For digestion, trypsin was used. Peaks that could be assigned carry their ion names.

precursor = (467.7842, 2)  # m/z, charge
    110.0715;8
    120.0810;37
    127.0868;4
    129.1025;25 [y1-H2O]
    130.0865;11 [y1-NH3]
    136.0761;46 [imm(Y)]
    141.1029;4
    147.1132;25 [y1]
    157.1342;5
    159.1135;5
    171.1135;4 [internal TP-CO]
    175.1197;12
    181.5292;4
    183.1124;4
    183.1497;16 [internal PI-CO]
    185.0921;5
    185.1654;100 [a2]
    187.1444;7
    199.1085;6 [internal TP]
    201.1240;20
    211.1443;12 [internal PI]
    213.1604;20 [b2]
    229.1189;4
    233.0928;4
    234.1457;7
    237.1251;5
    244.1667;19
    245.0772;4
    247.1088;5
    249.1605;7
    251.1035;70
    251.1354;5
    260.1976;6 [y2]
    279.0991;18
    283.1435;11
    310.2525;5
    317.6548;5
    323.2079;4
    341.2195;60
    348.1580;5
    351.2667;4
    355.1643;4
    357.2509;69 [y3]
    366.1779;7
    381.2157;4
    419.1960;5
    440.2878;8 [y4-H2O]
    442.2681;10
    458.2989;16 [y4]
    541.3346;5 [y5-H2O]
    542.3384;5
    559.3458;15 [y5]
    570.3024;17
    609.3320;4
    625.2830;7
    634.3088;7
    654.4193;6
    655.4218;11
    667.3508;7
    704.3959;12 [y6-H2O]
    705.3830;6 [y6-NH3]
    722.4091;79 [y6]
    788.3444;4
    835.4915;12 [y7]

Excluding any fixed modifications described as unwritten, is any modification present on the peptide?
No, none.

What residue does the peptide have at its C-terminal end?
It is lysine (K).

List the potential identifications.
VIYTTPIK
Confidence: 99%
Other contenders: -

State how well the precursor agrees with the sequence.
Against the calculated m/z of 467.7840, the error is +0.4 ppm.

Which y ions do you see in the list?
y1, y2, y3, y4, y5, y6 and y7.